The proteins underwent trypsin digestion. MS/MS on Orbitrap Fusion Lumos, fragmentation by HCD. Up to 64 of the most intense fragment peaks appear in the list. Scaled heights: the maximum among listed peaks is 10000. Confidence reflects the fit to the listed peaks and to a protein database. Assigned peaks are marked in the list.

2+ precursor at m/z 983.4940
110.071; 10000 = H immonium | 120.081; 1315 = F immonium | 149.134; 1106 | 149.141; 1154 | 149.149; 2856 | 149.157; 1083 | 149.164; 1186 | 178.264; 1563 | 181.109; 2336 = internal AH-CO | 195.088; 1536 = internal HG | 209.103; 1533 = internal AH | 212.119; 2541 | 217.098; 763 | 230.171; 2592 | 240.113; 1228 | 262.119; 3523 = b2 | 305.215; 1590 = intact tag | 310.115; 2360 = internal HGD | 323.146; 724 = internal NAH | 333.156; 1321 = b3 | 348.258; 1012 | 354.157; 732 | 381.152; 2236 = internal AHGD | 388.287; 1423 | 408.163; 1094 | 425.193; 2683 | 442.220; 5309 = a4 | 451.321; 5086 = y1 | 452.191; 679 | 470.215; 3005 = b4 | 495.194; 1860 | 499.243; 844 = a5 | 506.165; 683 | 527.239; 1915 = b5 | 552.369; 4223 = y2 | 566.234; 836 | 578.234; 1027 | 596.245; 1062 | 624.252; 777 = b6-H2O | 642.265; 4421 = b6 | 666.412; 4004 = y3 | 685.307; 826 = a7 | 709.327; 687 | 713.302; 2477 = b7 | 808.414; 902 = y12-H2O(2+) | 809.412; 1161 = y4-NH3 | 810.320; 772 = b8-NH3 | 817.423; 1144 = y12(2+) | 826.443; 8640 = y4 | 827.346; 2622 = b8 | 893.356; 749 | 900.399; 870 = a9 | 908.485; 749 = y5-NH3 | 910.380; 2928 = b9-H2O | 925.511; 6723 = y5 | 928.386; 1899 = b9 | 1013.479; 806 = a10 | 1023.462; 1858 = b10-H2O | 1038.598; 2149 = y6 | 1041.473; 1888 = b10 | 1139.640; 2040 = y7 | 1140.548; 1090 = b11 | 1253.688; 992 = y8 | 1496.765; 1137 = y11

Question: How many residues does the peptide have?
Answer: A total of 15 residues.

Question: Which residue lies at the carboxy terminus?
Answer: Lysine (K).

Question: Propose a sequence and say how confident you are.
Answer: FNAHGDANTIVC[Carbamidomethyl]NTK[TMTpro]
Match probability: 99%